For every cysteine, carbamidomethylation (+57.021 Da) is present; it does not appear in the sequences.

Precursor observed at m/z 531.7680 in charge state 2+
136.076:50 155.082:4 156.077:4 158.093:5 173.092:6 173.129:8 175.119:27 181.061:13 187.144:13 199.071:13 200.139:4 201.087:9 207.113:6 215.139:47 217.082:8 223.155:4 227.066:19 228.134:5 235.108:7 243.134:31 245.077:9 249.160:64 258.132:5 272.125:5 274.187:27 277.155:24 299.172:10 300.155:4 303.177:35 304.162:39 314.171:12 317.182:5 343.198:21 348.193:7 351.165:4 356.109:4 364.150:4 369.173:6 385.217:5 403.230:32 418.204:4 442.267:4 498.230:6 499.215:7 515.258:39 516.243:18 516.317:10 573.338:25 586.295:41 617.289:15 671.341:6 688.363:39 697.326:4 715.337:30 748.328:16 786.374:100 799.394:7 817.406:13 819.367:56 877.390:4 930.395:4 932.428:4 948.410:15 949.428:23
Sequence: LYAEAPDAGR - very likely
Modifications: none
Calculated monoisotopic mass: 1061.5142 Da
Precursor mass error: +6.8 ppm
Share of listed intensity explained: 44%
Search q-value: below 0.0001
Neutral mass: 1061.521 Da
Peak identities: y8 (786.374) | a2 (249.160) | immonium Y (136.076) | y6 (586.295) | y5 (515.258) | y3 (303.177) | y7 (715.337) | y1 (175.119) | b2 (277.155) | internal AE (201.087) | internal YA (235.108) | b3 (348.193) | y5-NH3 (498.230) | internal YA-CO (207.113) | internal AE-CO (173.092) | internal AEA (272.125) | y5^2 (258.132) | y1-NH3 (158.093) | y7-H2O (697.326) | internal YAE (364.150) | y4 (418.204)
Probable co-eluting peptide: EDEDGIEVR, charge 2, m/z 531.24; its peaks: b2 (245.077) | y2 (274.187) | y3 (403.230) | y4 (516.317) | y5 (573.338) | y6 (688.363) | y7 (817.406) | y8 (932.428)

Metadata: The sample was obtained from Moorella thermoacetica ATCC 39073. Experimental condition: strain: ATCC 39073. The digesting enzyme was trypsin. Tandem mass spectra were obtained on Orbitrap Fusion Lumos by means of HCD fragmentation.